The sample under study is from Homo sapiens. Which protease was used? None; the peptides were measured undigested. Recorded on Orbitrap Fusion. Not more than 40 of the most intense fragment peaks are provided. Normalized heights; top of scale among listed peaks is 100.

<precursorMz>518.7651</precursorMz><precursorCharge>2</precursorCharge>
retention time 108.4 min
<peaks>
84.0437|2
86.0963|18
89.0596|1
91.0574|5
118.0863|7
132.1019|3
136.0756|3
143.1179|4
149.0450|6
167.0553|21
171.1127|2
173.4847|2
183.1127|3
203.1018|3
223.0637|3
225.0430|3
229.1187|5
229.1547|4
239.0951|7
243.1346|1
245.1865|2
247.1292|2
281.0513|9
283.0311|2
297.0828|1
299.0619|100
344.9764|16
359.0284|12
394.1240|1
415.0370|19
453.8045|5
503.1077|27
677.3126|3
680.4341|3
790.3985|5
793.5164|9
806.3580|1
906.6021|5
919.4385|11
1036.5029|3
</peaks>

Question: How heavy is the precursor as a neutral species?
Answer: 1035.516 Da, which is the difference m/z − 1.00728 multiplied by 2.

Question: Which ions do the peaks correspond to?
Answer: y1 118.0863, y2 247.1292, b2 171.1127, b6 677.3126, b7 790.3985, b8 919.4385, y2-H2O 229.1187, a2 143.1179, immonium E-H2O 84.0437, immonium L/I 86.0963, immonium Y 136.0756

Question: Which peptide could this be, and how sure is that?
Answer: GLLDDYLEV (99%)